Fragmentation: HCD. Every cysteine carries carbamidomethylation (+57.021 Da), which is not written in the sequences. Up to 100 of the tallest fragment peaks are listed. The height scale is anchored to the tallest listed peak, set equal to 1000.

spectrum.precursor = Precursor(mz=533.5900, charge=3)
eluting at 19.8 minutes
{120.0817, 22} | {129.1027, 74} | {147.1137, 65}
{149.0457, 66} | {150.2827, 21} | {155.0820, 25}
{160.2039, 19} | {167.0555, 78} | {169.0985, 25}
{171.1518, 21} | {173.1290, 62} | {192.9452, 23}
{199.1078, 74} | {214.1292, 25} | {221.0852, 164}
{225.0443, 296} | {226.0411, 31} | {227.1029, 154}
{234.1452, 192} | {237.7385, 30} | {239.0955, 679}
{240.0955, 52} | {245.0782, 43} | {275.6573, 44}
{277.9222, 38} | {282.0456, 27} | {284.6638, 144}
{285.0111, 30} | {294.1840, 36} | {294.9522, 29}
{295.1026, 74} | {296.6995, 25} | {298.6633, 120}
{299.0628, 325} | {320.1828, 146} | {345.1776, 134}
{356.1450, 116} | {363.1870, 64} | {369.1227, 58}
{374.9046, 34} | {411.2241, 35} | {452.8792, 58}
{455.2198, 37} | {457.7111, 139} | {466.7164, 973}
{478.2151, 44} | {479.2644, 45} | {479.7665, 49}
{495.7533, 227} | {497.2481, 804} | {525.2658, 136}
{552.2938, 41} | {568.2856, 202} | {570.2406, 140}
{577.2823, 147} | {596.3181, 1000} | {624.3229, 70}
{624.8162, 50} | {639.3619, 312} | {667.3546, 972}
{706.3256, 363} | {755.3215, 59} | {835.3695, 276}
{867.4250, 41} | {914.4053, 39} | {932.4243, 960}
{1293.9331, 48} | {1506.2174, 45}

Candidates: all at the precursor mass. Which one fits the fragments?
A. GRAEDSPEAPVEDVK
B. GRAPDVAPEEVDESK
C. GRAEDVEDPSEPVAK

B
Matched b and y fragment ions: 2 for A, 14 for B and 2 for C.

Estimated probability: 90%
Interpreted peaks: 147.11 [y1 +K], 234.15 [y2 +S], 363.19 [y3 +E], 478.22 [y4 +D], 577.28 [y5 +V], 706.33 [y6 +E], 835.37 [y7 +E], 932.42 [y8 +P], 466.72 [y8(2+)], 214.13 [b2 +GR], 497.25 [b5 +APD], 596.32 [b6 +V], 298.66 [b6(2+)], 667.35 [b7 +A], 129.10 [y1-18], 345.18 [y3-18], 914.41 [y8-18], 457.71 [y8-18(2+)], 639.36 [a7], 169.10 [internal-AP], 199.11 [internal-PE-28], 227.10 [internal-PE], 245.08 [internal-DE], 356.15 [internal-PEE], 570.24 [internal-PEEVD]